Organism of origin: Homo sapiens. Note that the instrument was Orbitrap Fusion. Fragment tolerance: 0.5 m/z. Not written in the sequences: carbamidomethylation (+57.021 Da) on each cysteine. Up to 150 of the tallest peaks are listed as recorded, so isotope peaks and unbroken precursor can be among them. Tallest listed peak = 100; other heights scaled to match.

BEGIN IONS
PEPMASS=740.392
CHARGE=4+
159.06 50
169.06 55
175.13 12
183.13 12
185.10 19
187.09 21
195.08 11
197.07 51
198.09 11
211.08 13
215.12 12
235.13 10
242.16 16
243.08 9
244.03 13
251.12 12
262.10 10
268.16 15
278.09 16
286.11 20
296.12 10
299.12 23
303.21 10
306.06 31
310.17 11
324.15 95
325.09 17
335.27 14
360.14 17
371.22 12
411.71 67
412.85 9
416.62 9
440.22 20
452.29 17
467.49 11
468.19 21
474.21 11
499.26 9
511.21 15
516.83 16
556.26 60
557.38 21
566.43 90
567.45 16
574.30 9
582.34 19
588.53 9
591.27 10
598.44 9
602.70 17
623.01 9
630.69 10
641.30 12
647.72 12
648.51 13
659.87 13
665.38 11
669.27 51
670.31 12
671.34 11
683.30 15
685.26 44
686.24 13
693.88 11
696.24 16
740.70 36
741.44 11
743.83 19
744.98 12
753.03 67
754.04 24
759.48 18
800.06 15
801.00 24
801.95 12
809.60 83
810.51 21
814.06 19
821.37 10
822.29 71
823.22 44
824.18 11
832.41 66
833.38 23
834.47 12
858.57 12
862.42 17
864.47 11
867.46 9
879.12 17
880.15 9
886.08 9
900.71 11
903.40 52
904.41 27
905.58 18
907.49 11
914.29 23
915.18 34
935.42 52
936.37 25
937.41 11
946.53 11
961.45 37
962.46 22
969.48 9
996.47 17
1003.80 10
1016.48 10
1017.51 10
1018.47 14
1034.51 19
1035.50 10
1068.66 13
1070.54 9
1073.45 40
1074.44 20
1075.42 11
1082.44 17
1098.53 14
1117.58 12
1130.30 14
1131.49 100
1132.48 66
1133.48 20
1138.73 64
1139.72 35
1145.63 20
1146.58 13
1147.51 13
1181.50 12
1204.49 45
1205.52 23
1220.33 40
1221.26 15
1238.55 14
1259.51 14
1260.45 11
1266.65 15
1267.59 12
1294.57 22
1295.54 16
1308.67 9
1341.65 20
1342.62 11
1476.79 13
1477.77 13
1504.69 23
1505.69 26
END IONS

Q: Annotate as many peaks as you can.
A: 185.10 y(1)+ +R[+10.0083] | 299.12 y(2)+ +N | 499.26 y(4)+ +AE | 556.26 y(5)+ +G | 685.26 y(6)+ +E | 822.29 y(7)+ +H | 411.71 y(7)++ | 935.42 y(8)+ +L | 1034.51 y(9)+ +V | 1131.49 y(10)+ +P | 566.43 y(10)++ | 969.48 y(17)++ | 1138.73 y(20)++ +PQL | 1220.33 y(21)++ +Y | 187.09 b(2)+ +EG | 324.15 b(3)+ +H | 211.08 b(4)++ +P | 683.30 b(6)+ +VY | 511.21 b(9)++ +PQL | 1504.69 b(13)+ | 753.03 b(13)++ | 1016.48 y(9)-H2O+ | 169.06 b(2)-H2O+ | 306.06 b(3)-H2O+ | 159.06 a(2)+ | 296.12 a(3)+ | 809.60 y(14)++ or b(14)++ | 1266.65 b(11)-H2O+ or b(23)++ | 1341.65 y(12)+ or b(12)+ | 557.38 y(5)+ 13C | 686.24 y(6)+ 13C | 823.22 y(7)+ 13C | 936.37 y(8)+ 13C | 1035.50 y(9)+ 13C | 1132.48 y(10)+ 13C | 1505.69 b(13)+ 13C

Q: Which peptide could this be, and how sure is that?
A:
  EGHPVYPQLR[+10.0083]PGYIPIPVLHEGAENR[+10.0083] (confidence 0.99)

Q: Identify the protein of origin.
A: BAG family molecular chaperone regulator 3 (BAG3, O95817), residues 81 to 106.

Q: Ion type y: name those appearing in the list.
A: y1, y2, y4, y5, y6, y7, y8, y9, y10, y17, y20 and y21.